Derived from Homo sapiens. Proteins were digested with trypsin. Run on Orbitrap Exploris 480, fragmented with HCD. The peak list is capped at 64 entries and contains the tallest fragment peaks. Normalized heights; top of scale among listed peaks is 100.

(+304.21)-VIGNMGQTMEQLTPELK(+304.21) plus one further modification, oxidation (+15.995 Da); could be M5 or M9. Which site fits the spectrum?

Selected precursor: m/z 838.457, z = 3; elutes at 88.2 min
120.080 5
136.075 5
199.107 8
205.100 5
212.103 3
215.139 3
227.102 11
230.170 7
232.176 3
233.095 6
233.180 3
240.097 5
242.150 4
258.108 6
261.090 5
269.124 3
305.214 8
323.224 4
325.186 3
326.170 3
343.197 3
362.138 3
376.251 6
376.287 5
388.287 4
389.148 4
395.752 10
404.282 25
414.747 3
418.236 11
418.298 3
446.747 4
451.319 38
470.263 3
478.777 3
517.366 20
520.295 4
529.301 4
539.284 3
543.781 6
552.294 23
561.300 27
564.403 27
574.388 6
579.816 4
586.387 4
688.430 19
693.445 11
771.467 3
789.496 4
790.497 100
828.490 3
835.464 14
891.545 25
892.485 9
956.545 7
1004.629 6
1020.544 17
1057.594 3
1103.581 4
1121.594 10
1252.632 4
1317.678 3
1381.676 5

The fragment evidence, b5 at 835.464, b7 at 1020.544 and b8 at 1121.594, agrees with M5 but not with M9. Answer: M5 ((+304.21)-VIGNM(+15.99)GQTMEQLTPELK(+304.21)).

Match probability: 99%
Ions assigned: internal TP (199.107) | internal TM-CO (205.100) | internal LT (215.139) | internal PE (227.102) | internal TM (233.095) | internal EQ-H2O (240.097) | internal QL (242.150) | internal EQ (258.108) | internal ME (261.090) | cleaved tag (305.214) | internal QLT-H2O (325.186) | internal QLT (343.197) | internal TME (362.138) | a1 (376.287) | internal MEQ (389.148) | y4++ (395.752) | b1 (404.282) | y1 (451.319) | b2 (517.366) | y2 (564.403) | b3 (574.388) | b4 (688.430) | y3 (693.445) | b5-CH4SO (771.467) | y4 (790.497) | b6-CH4SO (828.490) | b5 (835.464) | y5 (891.545) | b6 (892.485) | b7-CH4SO (956.545) | y6 (1004.629) | b7 (1020.544) | b8-CH4SO (1057.594) | b8-H2O (1103.581) | b8 (1121.594) | b9 (1252.632) | b10-CH4SO (1317.678) | b10 (1381.676)